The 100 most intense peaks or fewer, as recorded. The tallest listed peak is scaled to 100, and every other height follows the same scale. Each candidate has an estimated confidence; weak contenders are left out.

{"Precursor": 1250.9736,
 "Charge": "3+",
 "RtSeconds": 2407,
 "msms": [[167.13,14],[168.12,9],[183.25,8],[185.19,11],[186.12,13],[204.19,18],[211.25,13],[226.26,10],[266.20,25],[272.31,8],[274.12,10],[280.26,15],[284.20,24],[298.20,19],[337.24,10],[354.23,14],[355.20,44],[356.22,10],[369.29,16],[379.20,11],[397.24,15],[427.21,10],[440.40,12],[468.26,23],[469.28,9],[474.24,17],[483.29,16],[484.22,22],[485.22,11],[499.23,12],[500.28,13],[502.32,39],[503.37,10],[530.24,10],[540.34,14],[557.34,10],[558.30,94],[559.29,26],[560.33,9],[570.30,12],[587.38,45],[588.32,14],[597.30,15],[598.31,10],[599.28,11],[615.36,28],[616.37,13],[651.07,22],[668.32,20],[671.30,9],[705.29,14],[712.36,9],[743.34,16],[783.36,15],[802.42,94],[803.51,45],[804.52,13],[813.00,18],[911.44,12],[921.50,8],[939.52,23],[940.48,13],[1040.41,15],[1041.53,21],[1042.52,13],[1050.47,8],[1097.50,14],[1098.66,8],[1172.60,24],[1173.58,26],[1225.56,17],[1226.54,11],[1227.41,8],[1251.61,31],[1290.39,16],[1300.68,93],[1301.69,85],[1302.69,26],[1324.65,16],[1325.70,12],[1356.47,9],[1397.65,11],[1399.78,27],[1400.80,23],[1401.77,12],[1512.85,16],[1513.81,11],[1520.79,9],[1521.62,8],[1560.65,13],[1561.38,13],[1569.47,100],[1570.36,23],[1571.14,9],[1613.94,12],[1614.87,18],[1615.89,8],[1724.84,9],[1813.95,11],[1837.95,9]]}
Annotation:
  204.19 y(2)
  558.30 y(6)
  705.29 y(7)
  802.42 y(8)
  939.52 y(9)
  1300.68 y(12)
  651.07 y(12)++
  1399.78 y(13)
  1512.85 y(14)
  1613.94 y(15)
  1290.39 y(24)++
  211.25 b(2)
  298.20 b(3)
  397.24 b(4)
  468.26 b(5)
  615.36 b(6)
  712.36 b(7)
  1041.53 b(10)
  1172.60 b(11)
  1397.65 b(13)
  186.12 y(2)-H2O
  540.34 y(6)-H2O
  921.50 y(9)-H2O
  379.20 b(4)-H2O
  911.44 b(17)-H2O++
  183.25 a(2)
  369.29 a(4)
  1724.84 b(32)++ or y(16)-NH3
  469.28 b(5) isotope
  559.29 y(6) isotope
  616.37 b(6) isotope
  803.51 y(8) isotope
  940.48 y(9) isotope
  1042.52 b(10) isotope
  1301.69 y(12) isotope
  1400.80 y(13) isotope
  1513.81 y(14) isotope
Best candidate: LPSVAFPPTMMPQQEGQVAQTIVPTYHPFPASVGK (0.99)
Calculated monoisotopic mass: 3749.8950 Da | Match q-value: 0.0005 | Organism: Mus musculus | Precursor neutral mass: 3749.899 Da | Stretches of unproven order: L1-P2, P8-M10, P12-Q13, Q14-Q20, P24-Y26, P30-V33, G34-K35

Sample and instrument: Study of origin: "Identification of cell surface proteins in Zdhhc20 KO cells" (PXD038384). Source species: Mus musculus. The peptides come from proteins digested with trypsin. Instrument = Orbitrap Fusion Lumos; fragmentation = HCD. Expect fragment mass errors of up to 0.5 m/z.